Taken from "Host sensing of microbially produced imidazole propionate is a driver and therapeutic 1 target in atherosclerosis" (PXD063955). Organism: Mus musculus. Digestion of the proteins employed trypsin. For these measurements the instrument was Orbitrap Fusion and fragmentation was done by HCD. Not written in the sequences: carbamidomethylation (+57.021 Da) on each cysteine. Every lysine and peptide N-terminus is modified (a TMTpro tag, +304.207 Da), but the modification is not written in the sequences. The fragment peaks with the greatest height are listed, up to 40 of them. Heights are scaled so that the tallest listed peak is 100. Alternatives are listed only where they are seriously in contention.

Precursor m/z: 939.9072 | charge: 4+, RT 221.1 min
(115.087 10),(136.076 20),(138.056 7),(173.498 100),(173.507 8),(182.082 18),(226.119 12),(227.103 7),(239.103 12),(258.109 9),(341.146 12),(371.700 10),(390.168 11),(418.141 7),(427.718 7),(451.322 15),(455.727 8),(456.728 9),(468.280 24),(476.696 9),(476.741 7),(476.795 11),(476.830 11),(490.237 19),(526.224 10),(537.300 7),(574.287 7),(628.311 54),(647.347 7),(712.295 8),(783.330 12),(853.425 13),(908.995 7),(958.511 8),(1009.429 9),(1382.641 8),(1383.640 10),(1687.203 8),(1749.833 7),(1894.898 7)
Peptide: YCPQGSAADGAPAGDGQGEAPEYLAYCQEEAGY
Conf.: low
Runners-up: -
Neutral mass: 3755.600 Da
Fragment annotation: 136.076 [imm Y] | 182.082 [y(1)] | 226.119 [int GAP] | 239.103 [y(2)] | 258.109 [int AAD] | 341.146 [int DGAP] | 390.168 [int PEY] | 418.141 [int CQE] | 468.280 [b(1)] | 574.287 [int PEYLA] | 628.311 [b(2)] | 853.425 [b(4)] | 1382.641 [b(11)] | 1383.640 [b(11) isotope]